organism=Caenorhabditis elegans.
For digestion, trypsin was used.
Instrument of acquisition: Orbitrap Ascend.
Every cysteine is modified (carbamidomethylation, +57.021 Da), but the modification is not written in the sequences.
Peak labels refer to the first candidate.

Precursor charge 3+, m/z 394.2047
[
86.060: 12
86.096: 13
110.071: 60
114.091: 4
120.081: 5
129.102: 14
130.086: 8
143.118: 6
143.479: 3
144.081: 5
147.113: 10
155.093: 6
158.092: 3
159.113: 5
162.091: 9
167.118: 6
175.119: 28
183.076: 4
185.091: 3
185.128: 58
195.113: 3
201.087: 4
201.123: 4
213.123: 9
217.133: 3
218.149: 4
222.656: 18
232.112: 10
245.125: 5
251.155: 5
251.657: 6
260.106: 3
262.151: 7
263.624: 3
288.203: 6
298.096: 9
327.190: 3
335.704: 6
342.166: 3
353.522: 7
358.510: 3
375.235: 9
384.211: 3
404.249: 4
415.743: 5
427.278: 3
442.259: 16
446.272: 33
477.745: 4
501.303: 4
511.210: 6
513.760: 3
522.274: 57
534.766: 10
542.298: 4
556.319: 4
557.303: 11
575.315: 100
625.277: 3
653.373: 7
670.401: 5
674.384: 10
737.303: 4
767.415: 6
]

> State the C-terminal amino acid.
R = arginine.

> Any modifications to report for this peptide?
No modification to report.

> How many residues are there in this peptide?
9 residues in total.

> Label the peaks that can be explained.
175.119	y1
222.656	y3^2
670.401	y5
335.704	y5^2
262.151	y6^3
442.259	y7^2
522.274	y8^2
298.096	b2
511.210	b4
737.303	b6
158.092	y1-17
427.278	y3-17
556.319	y4-17
653.373	y5-17
327.190	y5-17^2
767.415	y6-17
384.211	y6-17^2
513.760	y8-17^2
86.096	L/I immonium
110.071	H immonium

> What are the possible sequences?
* HCVNPEIRR (very strong)